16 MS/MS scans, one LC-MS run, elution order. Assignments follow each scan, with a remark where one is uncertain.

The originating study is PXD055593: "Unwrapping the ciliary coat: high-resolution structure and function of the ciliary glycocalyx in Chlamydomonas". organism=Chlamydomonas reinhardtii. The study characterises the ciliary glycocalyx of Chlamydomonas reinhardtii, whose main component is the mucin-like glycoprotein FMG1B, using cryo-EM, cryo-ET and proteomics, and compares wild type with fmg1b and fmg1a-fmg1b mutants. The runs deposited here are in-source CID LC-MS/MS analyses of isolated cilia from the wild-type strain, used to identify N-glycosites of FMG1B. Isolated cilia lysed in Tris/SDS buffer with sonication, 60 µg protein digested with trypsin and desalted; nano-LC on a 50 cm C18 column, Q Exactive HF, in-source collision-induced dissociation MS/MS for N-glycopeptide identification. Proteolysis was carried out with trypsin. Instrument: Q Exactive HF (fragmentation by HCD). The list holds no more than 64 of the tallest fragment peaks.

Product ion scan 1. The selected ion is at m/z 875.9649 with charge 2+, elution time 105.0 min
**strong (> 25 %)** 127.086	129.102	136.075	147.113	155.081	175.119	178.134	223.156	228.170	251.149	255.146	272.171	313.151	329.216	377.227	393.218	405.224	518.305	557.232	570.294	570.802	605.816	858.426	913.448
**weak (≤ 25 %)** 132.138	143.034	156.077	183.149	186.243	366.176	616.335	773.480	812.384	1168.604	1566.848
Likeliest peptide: GPLHLAALHDNAFM(ox)VK isolated at M+1
Certainty: confident
Calculated mass: 1748.9032 Da
Bonds covered: 8 of 15
Species: Chlamydomonas reinhardtii
Stretches of unproven order: G1-P2, L3-H4, A6-L8, H9-N11, M14-V15
Marked peaks:
127.09: a2
129.10: y1-H2O
147.11: y1
155.08: b2
228.17: y2-H2O
329.22: y3-CH4SO
366.18: int(LHD)
377.23: a4
393.22: y3
405.22: b4
518.31: b5
570.29: b11++
605.82: b12++
773.48: b8
913.45: y8-CH4SO
1168.60: y11-CH4SO

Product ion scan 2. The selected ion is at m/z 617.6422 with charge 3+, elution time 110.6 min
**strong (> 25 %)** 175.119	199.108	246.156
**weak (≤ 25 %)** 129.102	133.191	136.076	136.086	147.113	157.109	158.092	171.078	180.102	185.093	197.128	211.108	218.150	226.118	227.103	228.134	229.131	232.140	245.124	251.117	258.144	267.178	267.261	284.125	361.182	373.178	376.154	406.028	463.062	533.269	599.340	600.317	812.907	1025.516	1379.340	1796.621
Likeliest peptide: PEGLGSERPFGVTYDAR
Certainty: probable
Calculated mass: 1849.8959 Da
Bonds covered: 6 of 16
Species: Chlamydomonas reinhardtii
Stretches of unproven order: P1-E2, L4-R8, P9-Y14
Marked peaks:
136.08: imm. Y
157.11: y1-H2O
158.09: y1-NH3
175.12: y1
199.11: a2
227.10: b2
228.13: int(GLG)
229.13: y2-NH3
246.16: y2
258.14: int(LGS)
284.13: b3
361.18: y3
812.91: y15++
1025.52: y9

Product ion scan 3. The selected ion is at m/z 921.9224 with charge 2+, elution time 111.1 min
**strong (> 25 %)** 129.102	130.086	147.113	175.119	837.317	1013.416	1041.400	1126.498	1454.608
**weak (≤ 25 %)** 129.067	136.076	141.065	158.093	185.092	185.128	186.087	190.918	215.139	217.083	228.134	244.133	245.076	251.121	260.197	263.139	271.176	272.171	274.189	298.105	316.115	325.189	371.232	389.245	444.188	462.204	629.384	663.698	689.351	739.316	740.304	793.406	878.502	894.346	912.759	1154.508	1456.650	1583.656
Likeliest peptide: MFDRDGN(deam)GFINADELK
Certainty: probable
Calculated mass: 1841.8254 Da
Bonds covered: 7 of 15
Species: Chlamydomonas reinhardtii
Stretches of unproven order: M1-N7, N11-D13
Marked peaks:
129.10: y1-H2O
130.09: y1-NH3
147.11: y1
158.09: int(NA-CO)
186.09: int(NA)
217.08: int(DE-CO)
228.13: int(IN)
245.08: int(DE)
251.12: a2
260.20: y2
298.11: int(ADE-H2O)
316.12: int(ADE)
371.23: y3-H2O
389.25: y3
444.19: int(DRDG)
689.35: y6
837.32: b7
894.35: b8
1013.42: a9
1041.40: b9
1126.50: a10
1154.51: b10
1454.61: b13
1583.66: b14

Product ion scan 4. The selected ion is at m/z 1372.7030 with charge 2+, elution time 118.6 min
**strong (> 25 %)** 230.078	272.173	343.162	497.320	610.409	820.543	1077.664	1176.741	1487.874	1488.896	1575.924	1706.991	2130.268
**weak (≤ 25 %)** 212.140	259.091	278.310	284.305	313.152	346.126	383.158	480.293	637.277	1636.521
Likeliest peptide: DNLGYTDEEMSPVDVKEPILPKPR isolated at M+2
Certainty: probable
Calculated mass: 2741.3582 Da
Bonds covered: 7 of 23
Species: Chlamydomonas reinhardtii
Stretches of unproven order: D1-N2, G4-D14, V15-E17, P18-I19, P21-K22, P23-R24
Marked peaks:
230.08: b2
259.09: int(EE)
272.17: y2
343.16: b3
346.13: int(TDE)
383.16: b4-NH3
480.29: y4-NH3
497.32: y4
610.41: y5
820.54: y7
1176.74: y10

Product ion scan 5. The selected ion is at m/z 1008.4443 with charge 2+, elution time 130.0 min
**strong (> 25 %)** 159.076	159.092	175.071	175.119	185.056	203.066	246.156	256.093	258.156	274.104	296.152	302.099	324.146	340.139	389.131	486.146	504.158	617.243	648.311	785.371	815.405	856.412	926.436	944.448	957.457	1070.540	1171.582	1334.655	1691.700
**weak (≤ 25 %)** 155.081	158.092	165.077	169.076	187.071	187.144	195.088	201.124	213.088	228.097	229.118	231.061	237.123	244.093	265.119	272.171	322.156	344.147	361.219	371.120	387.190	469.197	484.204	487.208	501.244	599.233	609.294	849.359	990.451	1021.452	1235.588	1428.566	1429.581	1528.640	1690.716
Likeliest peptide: DSADDLYTLTAHFNEM(ox)R isolated at M+1
Certainty: confident
Calculated mass: 2013.8738 Da
Bonds covered: 9 of 16
Stretches of unproven order: D1-S2, T8-L9, T10-E15
Marked peaks:
158.09: y1-NH3
175.07: a2
175.12: y1
185.06: b2-H2O
203.07: b2
256.09: b3-H2O
258.16: y2-CH4SO
274.10: b3
302.10: int(ADD)
322.16: y2
344.15: int(DDL)
371.12: b4-H2O
389.13: b4
486.15: b5-H2O
501.24: y4-CH4SO
504.16: b5
599.23: b6-H2O
609.29: y10-H2O++
617.24: b6
648.31: y5-CH4SO
785.37: y6-CH4SO
856.41: y7-CH4SO
957.46: y8-CH4SO
1021.45: y8
1070.54: y9-CH4SO
1171.58: y10-CH4SO
1235.59: y10
1334.66: y11-CH4SO

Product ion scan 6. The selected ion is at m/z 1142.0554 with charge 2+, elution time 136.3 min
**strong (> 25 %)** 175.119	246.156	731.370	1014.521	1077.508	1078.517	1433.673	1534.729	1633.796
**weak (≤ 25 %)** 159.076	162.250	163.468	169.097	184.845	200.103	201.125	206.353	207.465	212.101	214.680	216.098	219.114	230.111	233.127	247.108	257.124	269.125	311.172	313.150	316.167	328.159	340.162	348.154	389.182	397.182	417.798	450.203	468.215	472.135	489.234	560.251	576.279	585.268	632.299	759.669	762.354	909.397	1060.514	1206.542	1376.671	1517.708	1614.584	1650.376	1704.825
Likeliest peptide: YGTGAGAAVTGGLEPAFWSGGEAR isolated at M+1
Certainty: confident
Calculated mass: 2281.0764 Da
Bonds covered: 13 of 23
Species: Chlamydomonas reinhardtii
Stretches of unproven order: Y1-A5, G6-A7, G12-L13, P15-F17, G20-E22
Marked peaks:
159.08: int(GT)
169.10: int(PA)
175.12: y1
200.10: int(AGA)
201.13: int(VT)
216.10: int(GTG)
219.11: int(AF)
246.16: y2
257.12: int(GAGA)
316.17: int(PAF)
450.20: b5
489.23: y5
560.25: b7-H2O
576.28: y6
762.35: y7
1077.51: y10
1078.52: y10 isotope
1206.54: y11
1376.67: y13
1433.67: y14
1517.71: y15-NH3
1534.73: y15
1633.80: y16
1704.83: y17

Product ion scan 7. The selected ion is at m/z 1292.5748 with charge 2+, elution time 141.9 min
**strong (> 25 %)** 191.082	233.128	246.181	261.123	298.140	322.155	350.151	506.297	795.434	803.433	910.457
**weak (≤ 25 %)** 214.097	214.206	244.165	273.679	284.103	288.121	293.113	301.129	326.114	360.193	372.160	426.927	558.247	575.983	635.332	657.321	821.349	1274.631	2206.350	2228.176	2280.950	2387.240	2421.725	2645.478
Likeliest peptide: YWWNAETGESTYYEPAEPYVK isolated at M+1
Certainty: likely
Other contenders: YWWN(deam)AETGESTYYEPAEPYVK (unlikely)
Species: Chlamydomonas reinhardtii
Marked peaks for the first candidate:
246.18: y2
288.12: int(ETG)
298.14: int(EPA)
322.16: a2
350.15: b2
360.19: int(PYV)
506.30: y4
558.25: int(WWNA)
657.32: int(PAEPYV)
803.43: y7

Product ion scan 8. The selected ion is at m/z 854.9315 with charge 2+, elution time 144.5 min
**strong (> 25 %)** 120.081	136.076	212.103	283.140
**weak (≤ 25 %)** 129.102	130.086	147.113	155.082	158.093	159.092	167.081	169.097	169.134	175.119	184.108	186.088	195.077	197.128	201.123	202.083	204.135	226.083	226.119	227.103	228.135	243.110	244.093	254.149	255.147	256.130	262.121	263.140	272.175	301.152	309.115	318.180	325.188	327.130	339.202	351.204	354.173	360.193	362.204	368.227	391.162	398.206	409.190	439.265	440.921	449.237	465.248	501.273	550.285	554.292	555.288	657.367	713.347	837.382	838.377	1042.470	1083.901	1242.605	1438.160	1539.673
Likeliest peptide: PNAIASLSNQYTSGGTK
Certainty: confident
Calculated mass: 1707.8428 Da
Bonds covered: 10 of 16
Stretches of unproven order: P1-N2, I4-A5, S8-Q10, G14-T16
Marked peaks:
129.10: y1-H2O
130.09: y1-NH3
136.08: imm. Y
147.11: y1
184.11: a2
195.08: b2-NH3
202.08: int(SGG)
212.10: b2
255.15: a3
283.14: b3
362.20: y4
449.24: y5
550.29: y6
554.29: b6
713.35: y7
1042.47: y10
1242.61: y12

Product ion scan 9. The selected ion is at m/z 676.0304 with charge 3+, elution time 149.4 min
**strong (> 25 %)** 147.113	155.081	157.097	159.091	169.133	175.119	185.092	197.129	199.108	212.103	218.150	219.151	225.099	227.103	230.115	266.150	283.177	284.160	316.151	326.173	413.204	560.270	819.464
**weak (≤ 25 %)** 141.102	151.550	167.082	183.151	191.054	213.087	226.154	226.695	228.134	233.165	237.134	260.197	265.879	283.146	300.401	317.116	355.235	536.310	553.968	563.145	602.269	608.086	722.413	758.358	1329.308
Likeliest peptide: GPGVYDVHSPVVPSVEFIK
Certainty: probable
Calculated mass: 2025.0571 Da
Bonds covered: 8 of 18
Stretches of unproven order: G1-P2, V4-H8, S9-V12, S14-V15, E16-F17
Marked peaks:
147.11: y1
155.08: b2
212.10: b3
260.20: y2
266.15: int(SPV-H2O)
284.16: int(SPV)
316.15: int(SVE)
413.20: b8++
536.31: y4
560.27: int(PSVEF)
722.41: y6
819.46: y7

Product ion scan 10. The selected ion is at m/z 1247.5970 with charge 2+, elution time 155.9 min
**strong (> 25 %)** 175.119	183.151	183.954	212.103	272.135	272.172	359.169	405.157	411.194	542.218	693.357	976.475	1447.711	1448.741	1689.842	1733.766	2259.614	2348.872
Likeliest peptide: STTDVGATAGANPFNIPADEEIFR isolated at M+1
Certainty: probable
Calculated mass: 2492.1819 Da
Bonds covered: 6 of 23
Species: Chlamydomonas reinhardtii
Stretches of unproven order: S1-D4, V5-A9, G10-N12, P13-I16, P17-D19, E20-F23
Marked peaks:
175.12: y1
212.10: int(NP)
359.17: int(NPF)
405.16: b4
693.36: y5
976.48: y8
1447.71: y12
1689.84: y15

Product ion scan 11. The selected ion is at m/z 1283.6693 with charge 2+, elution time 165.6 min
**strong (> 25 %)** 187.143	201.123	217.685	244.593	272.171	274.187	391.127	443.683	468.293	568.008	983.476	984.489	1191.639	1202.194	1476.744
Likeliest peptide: TC(cam)EISLLATVPLPADPDDTSPPVR isolated at M+2
Certainty: possible
Marked peaks:
201.12: int(IS)
274.19: y2
391.13: b3
468.29: y4
983.48: y9
1476.74: y14

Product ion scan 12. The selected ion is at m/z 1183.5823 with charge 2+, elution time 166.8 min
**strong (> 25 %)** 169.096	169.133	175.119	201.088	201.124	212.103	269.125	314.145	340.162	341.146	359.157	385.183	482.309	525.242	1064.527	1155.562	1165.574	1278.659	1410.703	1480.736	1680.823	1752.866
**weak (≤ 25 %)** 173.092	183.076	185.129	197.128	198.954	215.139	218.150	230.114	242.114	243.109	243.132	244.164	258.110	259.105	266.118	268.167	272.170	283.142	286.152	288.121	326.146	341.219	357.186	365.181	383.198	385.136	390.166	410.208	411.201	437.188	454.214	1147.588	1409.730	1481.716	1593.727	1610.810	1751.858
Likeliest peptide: AAGGGAASAAAEAMLTPGSSVLSMMR isolated at M+1
Certainty: probable
Calculated mass: 2364.1236 Da
Bonds covered: 9 of 25
Stretches of unproven order: A1-G5, A7-A9, A11-E12, A13-M14, P17-M25
Marked peaks:
175.12: y1
212.10: int(AAS-H2O)
230.11: int(AAS)
242.11: int(PGS)
243.11: int(AGGG)
286.15: a5
314.15: b5
357.19: a6
385.18: b6
525.24: b8-H2O
1064.53: y10
1165.57: y11
1278.66: y12
1480.74: y14
1680.82: y16
1751.86: y17
1752.87: y17 isotope

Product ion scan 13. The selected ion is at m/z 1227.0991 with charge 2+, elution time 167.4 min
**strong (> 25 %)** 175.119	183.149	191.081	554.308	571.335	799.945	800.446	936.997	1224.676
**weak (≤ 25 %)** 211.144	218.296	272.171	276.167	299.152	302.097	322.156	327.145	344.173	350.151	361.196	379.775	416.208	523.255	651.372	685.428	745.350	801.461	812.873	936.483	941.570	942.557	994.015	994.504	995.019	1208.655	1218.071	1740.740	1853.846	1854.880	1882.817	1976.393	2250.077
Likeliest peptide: YWDDASDAFRPGEGSLLPLWR isolated at M+2
Certainty: probable
Calculated mass: 2450.1655 Da
Bonds covered: 9 of 20
Stretches of unproven order: Y1-W2, A5-D7, A8-R10, P11-E13, G14-L17, P18-L19
Marked peaks:
175.12: y1
302.10: int(DDA)
322.16: a2
344.17: y2-NH3
350.15: b2
361.20: y2
554.31: y4-NH3
571.34: y4
799.95: y14++
800.45: y14++ isotope
936.48: y17++
941.57: y8
994.02: y18++
1224.68: y11

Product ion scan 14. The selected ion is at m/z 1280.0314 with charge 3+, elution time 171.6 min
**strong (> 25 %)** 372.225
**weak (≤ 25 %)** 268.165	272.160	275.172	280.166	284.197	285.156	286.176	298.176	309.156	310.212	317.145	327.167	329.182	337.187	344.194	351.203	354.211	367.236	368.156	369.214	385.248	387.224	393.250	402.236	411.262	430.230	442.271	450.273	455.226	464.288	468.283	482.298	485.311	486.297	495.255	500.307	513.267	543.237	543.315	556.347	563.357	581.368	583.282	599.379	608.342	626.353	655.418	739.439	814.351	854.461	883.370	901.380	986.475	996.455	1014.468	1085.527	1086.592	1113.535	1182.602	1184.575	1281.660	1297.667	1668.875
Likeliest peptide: TIAVTLPVTSQLIDSTGTVISAPTQQQC(cam)ASLVALPAGK isolated at M+1
Certainty: likely
Other contenders: TIAVTLPVTSQ(deam)LIDSTGTVISAPTQQQC(cam)ASLVALPAGK (unlikely)
Marked peaks for the first candidate:
268.17: b3-H2O
272.16: int(AVT)
275.17: y3
280.17: int(PVT-H2O)
284.20: int(IAV)
286.18: b3
298.18: int(PVT)
309.16: int(PTQ-H2O)
310.21: int(LPV)
317.15: int(TSQ)
327.17: int(PTQ)
329.18: int(SQL)
367.24: b4-H2O
369.21: int(ISAP)
372.23: y4
385.25: b4
411.26: int(VTLP)
430.23: int(TSQL)
442.27: int(SQLI)
455.23: int(PTQQ)
468.28: b5-H2O
485.31: y5
486.30: b5
513.27: int(PVTSQ)
556.35: y6
581.37: b6-H2O
583.28: int(PTQQQ)
599.38: b6
626.35: int(PVTSQL)
655.42: y7
1086.59: y11
1668.88: y16

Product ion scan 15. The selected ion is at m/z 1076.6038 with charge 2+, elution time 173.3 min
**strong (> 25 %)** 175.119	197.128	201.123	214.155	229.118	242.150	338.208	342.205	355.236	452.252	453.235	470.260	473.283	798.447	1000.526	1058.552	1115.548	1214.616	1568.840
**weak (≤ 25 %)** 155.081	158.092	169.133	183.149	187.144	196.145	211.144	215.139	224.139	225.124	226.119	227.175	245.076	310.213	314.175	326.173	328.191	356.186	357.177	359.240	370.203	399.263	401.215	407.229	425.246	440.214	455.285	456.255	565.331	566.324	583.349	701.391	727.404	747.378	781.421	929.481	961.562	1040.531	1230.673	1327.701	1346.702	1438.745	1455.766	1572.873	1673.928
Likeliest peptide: QLLDIIQLVDAMPLDNLAR isolated at M+1
Certainty: confident
Calculated mass: 2150.1769 Da
Bonds covered: 15 of 18
Species: Chlamydomonas reinhardtii
Stretches of unproven order: Q1-L2, L14-D15, L17-A18
Marked peaks:
158.09: y1-NH3
175.12: y1
183.15: int(PL-CO)
201.12: int(LD-CO)
211.14: int(PL)
214.16: a2
224.14: b2-H2O
225.12: b2-NH3
227.18: int(LL)
229.12: int(LD)
242.15: b2
326.17: int(PLD)
338.21: b3-NH3
342.21: int(LLD)
355.24: b3
359.24: y3
440.21: int(PLDN)
452.25: b4-H2O
453.24: b4-NH3
455.29: int(LLDI)
456.26: y4-NH3
470.26: b4
473.28: y4
565.33: b5-H2O
566.32: b5-NH3
583.35: b5
701.39: y6
781.42: y7-NH3
798.45: y7
929.48: y8
1000.53: y9
1115.55: y10
1214.62: y11
1327.70: y12
1438.75: y13-NH3
1455.77: y13
1568.84: y14

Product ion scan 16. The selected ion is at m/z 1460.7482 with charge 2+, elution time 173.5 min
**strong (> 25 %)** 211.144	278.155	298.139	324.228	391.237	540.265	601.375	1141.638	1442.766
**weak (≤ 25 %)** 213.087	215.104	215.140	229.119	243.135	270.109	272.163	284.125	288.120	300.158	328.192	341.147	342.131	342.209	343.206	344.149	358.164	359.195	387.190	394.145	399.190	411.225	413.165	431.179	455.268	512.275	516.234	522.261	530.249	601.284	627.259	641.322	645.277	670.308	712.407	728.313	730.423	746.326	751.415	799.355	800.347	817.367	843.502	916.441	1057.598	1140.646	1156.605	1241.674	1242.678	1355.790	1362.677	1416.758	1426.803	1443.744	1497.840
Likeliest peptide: ATDVEETAVMFDIAALTPAELEPILMK isolated at M+2
Certainty: confident
Calculated mass: 2917.4704 Da
Bonds covered: 14 of 26
Stretches of unproven order: A1-D3, M10-L16, P18-E20, P23-I24, M26-K27
Marked peaks:
270.11: b3-H2O
272.16: int(TAV)
278.16: y2
288.12: b3
300.16: int(DIA)
324.23: int(PIL)
344.15: int(DVE)
358.16: int(VEE)
359.20: a4
387.19: b4
391.24: y3
394.15: int(MFD)
399.19: int(TPAE)
411.23: int(PAEL)
431.18: int(EETA)
516.23: b5
601.38: y5
627.26: b6-H2O
645.28: b6
712.41: y6-H2O
728.31: b7-H2O
730.42: y6
746.33: b7
799.36: b8-H2O
817.37: b8
843.50: y7
916.44: b9
1140.65: y10
1241.67: y11
1242.68: y11 isotope